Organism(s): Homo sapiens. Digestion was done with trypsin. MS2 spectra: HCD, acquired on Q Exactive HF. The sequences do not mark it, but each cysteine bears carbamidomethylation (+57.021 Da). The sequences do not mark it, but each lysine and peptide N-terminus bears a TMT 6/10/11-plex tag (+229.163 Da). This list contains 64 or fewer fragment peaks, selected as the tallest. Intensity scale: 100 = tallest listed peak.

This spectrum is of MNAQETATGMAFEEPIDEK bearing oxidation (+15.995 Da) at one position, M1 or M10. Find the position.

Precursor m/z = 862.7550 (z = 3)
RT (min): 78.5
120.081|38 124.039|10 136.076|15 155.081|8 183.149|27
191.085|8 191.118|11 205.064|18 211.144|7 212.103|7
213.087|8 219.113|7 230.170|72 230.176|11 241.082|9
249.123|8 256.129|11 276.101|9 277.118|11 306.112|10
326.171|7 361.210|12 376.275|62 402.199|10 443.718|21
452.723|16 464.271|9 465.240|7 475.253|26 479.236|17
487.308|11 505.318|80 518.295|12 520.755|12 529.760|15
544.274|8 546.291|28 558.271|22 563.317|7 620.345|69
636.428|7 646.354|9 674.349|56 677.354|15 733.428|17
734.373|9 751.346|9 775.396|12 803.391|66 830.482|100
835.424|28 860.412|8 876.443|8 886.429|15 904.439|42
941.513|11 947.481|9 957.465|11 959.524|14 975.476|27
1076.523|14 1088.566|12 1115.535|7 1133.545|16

Localized to M10: MNAQETATGM(ox)AFEEPIDEK. The ions b4+ at 674.349, b5+ at 803.391 and b6+ at 904.439 fit M10 and not M1.

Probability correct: 99%
Assigned peaks:
- 376.275: y1+
- 505.318: y2+
- 620.345: y3+
- 733.428: y4+
- 830.482: y5+
- 959.524: y6+
- 1088.566: y7+
- 361.210: b1+
- 475.253: b2+
- 546.291: b3+
- 674.349: b4+
- 803.391: b5+
- 904.439: b6+
- 975.476: b7+
- 1076.523: b8+
- 1133.545: b9+
- 487.308: y2-H2O+
- 941.513: y6-H2O+
- 886.429: b6-H2O+
- 957.465: b7-H2O+
- 1115.535: b9-H2O+
- 518.295: a3+
- 646.354: a4+
- 775.396: a5+
- 876.443: a6+
- 947.481: a7+
- 183.149: internal PI-CO
- 191.118: internal AF-CO
- 205.064: internal GM(ox)
- 211.144: internal PI
- 219.113: internal AF
- 249.123: internal FE-CO
- 276.101: internal GM(ox)A
- 277.118: internal FE
- 306.112: internal TGM(ox)
- 326.171: internal PID
- 120.081: immonium F
- 230.170: tag ion